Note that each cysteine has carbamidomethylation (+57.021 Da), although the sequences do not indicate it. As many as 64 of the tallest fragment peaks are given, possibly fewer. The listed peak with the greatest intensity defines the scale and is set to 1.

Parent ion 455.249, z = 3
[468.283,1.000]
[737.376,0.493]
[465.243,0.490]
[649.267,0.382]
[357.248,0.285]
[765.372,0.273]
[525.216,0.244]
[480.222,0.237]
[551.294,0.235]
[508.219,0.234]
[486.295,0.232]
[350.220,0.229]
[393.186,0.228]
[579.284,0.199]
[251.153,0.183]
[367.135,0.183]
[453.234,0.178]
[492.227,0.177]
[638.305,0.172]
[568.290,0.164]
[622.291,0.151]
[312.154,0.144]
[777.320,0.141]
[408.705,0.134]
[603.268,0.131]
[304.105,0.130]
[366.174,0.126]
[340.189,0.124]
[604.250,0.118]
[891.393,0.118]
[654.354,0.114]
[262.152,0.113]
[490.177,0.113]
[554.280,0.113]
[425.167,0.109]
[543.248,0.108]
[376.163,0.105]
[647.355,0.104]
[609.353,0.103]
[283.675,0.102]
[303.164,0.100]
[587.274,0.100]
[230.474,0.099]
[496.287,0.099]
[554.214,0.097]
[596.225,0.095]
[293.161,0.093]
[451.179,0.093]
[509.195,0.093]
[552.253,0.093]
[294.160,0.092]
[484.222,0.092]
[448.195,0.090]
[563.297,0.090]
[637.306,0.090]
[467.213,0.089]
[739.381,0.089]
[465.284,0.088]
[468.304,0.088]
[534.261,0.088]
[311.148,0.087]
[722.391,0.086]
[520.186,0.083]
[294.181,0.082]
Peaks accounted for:
357.25 y3 +PLK
486.30 y4 +E
350.22 b3 +VLH
465.24 b4 +D
579.28 b5 +N
765.37 b6 +W
468.28 y4-H2O
551.29 a5
737.38 a6
340.19 internal IEP
366.17 internal LHD
367.14 internal HDN
480.22 internal LHDN
Candidate: VLHDNWIEPLK, 99%
Modified residues: none; Elemental formula: C64H98N16O17; Share of listed intensity explained: 39%

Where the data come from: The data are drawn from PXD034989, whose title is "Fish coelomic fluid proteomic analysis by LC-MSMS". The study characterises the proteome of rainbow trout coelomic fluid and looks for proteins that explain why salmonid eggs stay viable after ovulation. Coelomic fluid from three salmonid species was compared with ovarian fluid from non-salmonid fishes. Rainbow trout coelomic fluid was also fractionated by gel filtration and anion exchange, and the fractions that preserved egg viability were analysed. The proteins underwent trypsin digestion. Instrument: timsTOF Pro.